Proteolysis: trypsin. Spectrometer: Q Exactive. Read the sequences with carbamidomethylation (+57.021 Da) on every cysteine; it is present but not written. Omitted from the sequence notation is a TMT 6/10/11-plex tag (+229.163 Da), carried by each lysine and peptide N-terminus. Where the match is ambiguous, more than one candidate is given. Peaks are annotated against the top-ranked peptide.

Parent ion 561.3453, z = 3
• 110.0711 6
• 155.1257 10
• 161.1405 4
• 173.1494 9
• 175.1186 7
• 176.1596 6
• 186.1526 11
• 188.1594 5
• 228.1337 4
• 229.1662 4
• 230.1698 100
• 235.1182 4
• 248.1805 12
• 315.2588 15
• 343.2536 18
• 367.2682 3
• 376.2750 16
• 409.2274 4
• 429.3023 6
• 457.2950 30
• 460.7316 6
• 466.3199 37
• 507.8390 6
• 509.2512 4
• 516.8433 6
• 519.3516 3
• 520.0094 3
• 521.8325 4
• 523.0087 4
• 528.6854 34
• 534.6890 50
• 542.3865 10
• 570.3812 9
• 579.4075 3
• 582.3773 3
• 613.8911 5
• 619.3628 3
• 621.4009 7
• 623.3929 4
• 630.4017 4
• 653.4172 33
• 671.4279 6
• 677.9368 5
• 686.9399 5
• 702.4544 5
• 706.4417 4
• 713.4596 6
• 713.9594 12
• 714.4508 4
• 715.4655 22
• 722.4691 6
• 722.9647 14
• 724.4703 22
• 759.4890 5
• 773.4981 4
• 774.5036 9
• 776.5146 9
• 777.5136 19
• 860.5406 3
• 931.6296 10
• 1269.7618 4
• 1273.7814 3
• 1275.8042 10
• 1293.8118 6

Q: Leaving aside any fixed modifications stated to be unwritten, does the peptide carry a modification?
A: Yes. Reportable: phosphorylation on T4.

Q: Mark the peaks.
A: 376.2750 = y1, 367.2682 = y2++, 931.6296 = y4, 466.3199 = y4++, 343.2536 = b1, 457.2950 = b2, 570.3812 = b3, 507.8390 = y5-H3PO4++, 621.4009 = y7-H3PO4++, 653.4172 = b4-H3PO4, 315.2588 = a1, 429.3023 = a2, 542.3865 = a3, 528.6854 = parent-H3PO4+++, 230.1698 = tag ion

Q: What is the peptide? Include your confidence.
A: LNIT(+79.97)PTKK
Posterior probability: 99%
Alternatives: nothing close